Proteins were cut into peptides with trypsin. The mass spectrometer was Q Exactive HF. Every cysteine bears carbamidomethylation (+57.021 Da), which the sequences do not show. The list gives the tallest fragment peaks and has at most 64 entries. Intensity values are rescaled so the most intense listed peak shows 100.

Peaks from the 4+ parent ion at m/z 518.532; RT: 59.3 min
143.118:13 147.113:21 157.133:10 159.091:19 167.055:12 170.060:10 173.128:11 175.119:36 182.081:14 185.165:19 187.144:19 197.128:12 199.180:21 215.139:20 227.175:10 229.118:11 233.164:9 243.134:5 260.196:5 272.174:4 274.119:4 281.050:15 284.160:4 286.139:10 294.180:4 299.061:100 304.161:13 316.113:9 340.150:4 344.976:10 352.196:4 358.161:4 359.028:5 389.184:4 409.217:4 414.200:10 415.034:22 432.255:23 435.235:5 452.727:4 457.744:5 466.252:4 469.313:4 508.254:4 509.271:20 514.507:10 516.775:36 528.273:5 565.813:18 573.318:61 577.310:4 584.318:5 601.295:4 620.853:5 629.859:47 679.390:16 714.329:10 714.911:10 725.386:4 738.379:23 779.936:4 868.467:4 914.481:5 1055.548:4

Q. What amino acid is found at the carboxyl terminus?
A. K = lysine.

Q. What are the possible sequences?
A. VGEEVEAVILTLDRDERK (almost certain, 99%)

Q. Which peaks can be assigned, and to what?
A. 147.11 is y1; 286.14 is b3; 316.11 is GEE internal; 340.15 is EEV-H2O internal; 352.20 is y5++; 358.16 is EEV internal; 432.26 is y3; 466.25 is y7++; 516.78 is y8++; 573.32 is y9++; 620.85 is y10-H2O++; 629.86 is y10++; 679.39 is y11++; 714.33 is b7; 714.91 is y12++